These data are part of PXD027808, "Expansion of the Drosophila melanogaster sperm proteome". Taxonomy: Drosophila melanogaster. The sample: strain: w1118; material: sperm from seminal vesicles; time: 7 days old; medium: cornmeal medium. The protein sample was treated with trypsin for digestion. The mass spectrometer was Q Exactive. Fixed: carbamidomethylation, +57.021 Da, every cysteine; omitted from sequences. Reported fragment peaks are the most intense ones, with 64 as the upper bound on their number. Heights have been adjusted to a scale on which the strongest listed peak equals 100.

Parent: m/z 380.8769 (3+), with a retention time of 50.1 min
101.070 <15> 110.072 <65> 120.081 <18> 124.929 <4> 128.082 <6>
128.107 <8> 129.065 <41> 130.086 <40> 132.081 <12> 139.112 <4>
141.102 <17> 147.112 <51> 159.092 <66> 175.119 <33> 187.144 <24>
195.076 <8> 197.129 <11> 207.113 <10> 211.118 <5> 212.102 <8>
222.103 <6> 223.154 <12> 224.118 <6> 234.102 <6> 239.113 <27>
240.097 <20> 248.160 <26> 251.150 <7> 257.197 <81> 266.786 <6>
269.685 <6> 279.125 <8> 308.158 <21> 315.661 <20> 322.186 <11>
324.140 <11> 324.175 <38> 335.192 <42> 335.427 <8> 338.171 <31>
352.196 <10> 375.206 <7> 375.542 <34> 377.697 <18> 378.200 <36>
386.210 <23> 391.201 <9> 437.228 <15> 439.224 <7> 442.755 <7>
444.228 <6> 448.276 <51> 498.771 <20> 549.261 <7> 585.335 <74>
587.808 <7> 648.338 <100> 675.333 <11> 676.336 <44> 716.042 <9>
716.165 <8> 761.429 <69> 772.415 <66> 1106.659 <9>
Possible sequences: {"QQIWHISTK": "99%"}
Elemental formula: C52H81N15O14; Monoisotopic mass: 1139.6087 Da; Precursor error: +0.1 ppm; Matched intensity: 35%; Organism: Drosophila melanogaster; Measured neutral mass: 1139.609 Da; Stretches of unproven order: none
Fragment matches: 585.335 (y(5)), 110.072 (imm. H), 448.276 (y(4)), 147.112 (y(1)), 335.192 (y(3)), 130.086 (y(1)-NH3), 338.171 (b(5)-H2O(2+)), 239.113 (b(2)-H2O), 248.160 (y(2)), 386.210 (y(6)(2+)), 240.097 (b(2)-NH3), 377.697 (y(6)-NH3(2+)), 101.070 (a(1)), 437.228 (internal IWH), 675.333 (b(5)-H2O), 352.196 (b(3)-H2O), 442.755 (y(7)(2+))